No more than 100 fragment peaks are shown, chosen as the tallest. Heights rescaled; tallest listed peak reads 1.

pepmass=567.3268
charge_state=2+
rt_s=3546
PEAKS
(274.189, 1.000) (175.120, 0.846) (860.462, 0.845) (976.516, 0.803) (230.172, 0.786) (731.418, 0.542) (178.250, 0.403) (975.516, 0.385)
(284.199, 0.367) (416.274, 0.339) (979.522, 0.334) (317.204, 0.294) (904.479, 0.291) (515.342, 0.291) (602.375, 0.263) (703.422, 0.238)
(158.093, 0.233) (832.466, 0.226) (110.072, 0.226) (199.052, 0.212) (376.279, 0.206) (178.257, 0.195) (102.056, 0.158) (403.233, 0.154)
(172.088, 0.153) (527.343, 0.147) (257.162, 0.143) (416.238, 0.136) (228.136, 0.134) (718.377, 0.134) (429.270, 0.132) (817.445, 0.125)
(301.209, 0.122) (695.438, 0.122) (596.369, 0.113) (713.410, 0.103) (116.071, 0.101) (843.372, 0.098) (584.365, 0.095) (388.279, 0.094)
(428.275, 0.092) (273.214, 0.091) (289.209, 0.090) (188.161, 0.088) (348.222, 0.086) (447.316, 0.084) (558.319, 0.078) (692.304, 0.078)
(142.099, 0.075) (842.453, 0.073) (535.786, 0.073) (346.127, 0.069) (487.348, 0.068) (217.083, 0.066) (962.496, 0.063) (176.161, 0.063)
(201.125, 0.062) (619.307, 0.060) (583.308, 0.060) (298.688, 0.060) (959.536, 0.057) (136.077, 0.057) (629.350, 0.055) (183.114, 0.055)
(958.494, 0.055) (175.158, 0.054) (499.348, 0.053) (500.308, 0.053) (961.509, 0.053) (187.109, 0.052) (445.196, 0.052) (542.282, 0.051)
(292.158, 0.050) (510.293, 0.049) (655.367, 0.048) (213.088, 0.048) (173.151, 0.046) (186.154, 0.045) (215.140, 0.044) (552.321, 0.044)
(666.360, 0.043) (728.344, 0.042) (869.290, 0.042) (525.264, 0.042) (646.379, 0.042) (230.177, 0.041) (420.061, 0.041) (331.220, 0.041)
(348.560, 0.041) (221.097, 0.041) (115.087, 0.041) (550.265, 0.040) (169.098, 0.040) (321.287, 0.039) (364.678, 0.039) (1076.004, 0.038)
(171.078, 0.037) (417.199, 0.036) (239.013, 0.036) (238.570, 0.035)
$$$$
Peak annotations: Imm-E (102.056); y(1)-NH3 (158.093); y(1) (175.120); cleaved tag (230.172); y(2)-NH3 (257.162); y(2) (274.189); a(1) (289.209); b(1) (317.204); int(SEE) (346.127); a(2) (388.279); y(3) (403.233); b(2) (416.274); int(VSEE) (445.196); a(3) (487.348); b(3) (515.342); p-H2O²⁺ (558.319); b(4)-H2O (584.365); b(4) (602.375); y(5) (619.307); a(5) (703.422); b(5)-H2O (713.410); y(6) (718.377); b(5) (731.418); y(7) (817.445); a(6) (832.466); b(6)-H2O (842.453); b(6) (860.462); b(7) (959.536)
What it could be:
- [+229.1629]-SVVSEEVR [0.99]
Modifications: a TMT 6/10/11-plex tag on the N-terminus; Molecular formula: C45[13C]4H85N12[15N]O17; Error: +8.8 ppm; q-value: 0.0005; From protein: Methyl-accepting chemotaxis sensory transducer (Dhaf_3136, B8G098); Location: 530-537; Neutral mass: 1132.639 Da; Termini: one end was not made by the enzyme; Residues the ladder does not order: none

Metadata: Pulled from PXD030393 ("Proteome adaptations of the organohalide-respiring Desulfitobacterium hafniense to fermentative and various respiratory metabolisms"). The biological material was derived from Desulfitobacterium hafniense DCB-2. The sample: strain: DCB-2; material: cells; extract: OFF-Gel peptide fraction; fraction: 02. The protease used was trypsin. Instrument and fragmentation method: Orbitrap Fusion Lumos, HCD.